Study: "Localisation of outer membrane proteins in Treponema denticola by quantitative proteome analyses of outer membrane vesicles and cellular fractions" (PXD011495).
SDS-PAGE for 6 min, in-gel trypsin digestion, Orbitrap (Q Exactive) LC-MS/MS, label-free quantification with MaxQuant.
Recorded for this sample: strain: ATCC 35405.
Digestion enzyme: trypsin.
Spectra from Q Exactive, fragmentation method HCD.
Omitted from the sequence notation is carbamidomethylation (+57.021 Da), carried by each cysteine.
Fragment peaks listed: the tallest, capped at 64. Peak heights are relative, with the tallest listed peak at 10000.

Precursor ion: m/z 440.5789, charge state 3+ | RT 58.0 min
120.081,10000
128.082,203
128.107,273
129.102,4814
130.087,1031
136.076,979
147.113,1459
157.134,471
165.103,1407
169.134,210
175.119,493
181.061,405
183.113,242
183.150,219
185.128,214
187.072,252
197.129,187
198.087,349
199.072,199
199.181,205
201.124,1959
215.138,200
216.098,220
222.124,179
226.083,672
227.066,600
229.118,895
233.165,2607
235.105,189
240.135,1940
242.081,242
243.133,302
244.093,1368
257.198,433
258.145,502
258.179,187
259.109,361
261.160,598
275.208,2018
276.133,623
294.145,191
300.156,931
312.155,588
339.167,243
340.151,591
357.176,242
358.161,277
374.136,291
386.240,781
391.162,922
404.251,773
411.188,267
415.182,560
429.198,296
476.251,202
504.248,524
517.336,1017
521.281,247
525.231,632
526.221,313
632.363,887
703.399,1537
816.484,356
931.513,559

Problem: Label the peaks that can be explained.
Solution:
- 147.113: y1+ +K
- 275.208: y2+ +K
- 404.251: y3+ +E
- 517.336: y4+ +I
- 632.363: y5+ +D
- 703.399: y6+ +A
- 816.484: y7+ +I
- 931.513: y8+ +D
- 261.160: b2+ +LF
- 504.248: b4+ +QD
- 129.102: y1-H2O+
- 130.087: y1-NH3+
- 257.198: y2-H2O+
- 258.179: y2-NH3+
- 386.240: y3-H2O+
- 521.281: y9-H2O++
- 233.165: a2+
- 476.251: a4+
- 157.134: internal IA-CO
- 185.128: internal IA
- 187.072: internal AD
- 201.124: internal DI-CO
- 215.138: internal IE-CO
- 216.098: internal QD-CO
- 229.118: internal DI
- 240.135: internal EK-H2O
- 243.133: internal IE
- 244.093: internal QD
- 258.145: internal EK
- 276.133: internal FQ
- 300.156: internal DIA
- 340.151: internal DIE-H2O
- 357.176: internal QDI
- 358.161: internal DIE
- 391.162: internal FQD
- 415.182: internal DIAD
- 429.198: internal ADIE
- 120.081: imm. F

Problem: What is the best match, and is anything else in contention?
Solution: LFQDIADIEKK - very high

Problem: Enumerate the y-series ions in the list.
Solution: y1, y2, y3, y4, y5, y6, y7 and y8.

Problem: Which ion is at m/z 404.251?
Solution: The peak at m/z 404.251 is y3+: the last 3 residues (EKK), charge 1+.

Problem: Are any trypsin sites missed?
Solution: The chain stayed uncut after K10, which makes 1.